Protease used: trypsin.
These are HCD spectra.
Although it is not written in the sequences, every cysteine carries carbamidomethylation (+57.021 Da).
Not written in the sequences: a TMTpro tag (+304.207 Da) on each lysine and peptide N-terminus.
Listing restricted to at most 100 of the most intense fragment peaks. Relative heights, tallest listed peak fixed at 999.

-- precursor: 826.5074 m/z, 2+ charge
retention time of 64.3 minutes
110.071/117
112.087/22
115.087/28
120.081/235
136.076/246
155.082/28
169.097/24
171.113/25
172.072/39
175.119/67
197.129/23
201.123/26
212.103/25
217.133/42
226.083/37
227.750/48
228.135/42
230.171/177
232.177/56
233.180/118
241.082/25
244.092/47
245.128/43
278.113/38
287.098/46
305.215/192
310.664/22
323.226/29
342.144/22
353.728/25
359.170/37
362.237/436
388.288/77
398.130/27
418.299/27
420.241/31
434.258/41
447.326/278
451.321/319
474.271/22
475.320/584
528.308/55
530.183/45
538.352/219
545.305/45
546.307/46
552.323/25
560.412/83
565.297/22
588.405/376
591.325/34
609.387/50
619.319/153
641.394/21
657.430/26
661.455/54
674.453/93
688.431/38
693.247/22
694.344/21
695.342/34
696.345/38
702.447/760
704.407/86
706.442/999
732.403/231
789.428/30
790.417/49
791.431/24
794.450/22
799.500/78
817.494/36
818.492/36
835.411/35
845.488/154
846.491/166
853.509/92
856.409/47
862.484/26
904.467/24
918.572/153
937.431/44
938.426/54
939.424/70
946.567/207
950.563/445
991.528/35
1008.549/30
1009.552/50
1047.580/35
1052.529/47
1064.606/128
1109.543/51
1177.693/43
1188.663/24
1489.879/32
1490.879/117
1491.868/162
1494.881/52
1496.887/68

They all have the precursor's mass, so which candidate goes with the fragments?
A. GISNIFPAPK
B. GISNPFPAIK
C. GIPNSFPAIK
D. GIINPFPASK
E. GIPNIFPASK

(D)

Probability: 99%
Matched peaks: Imm-F (120.081); int(PA) (169.097); int(NP) (212.103); int(PF-28) (217.133); int(IN) (228.135); int(PF) (245.128); cleaved tag (305.215); int(NPF) (359.170); b1 (362.237); a2 (447.326); y1 (451.321); b2 (475.320); y2 (538.352); a3 (560.412); b3 (588.405); y3 (609.387); a4 (674.453); y4-18 (688.431); b4 (702.447); y4 (706.442); b5 (799.500); precursor-18^2 (817.494); y5 (853.509); a6 (918.572); b6 (946.567); y6 (950.563); y7-17 (1047.580); y7 (1064.606); y8 (1177.693)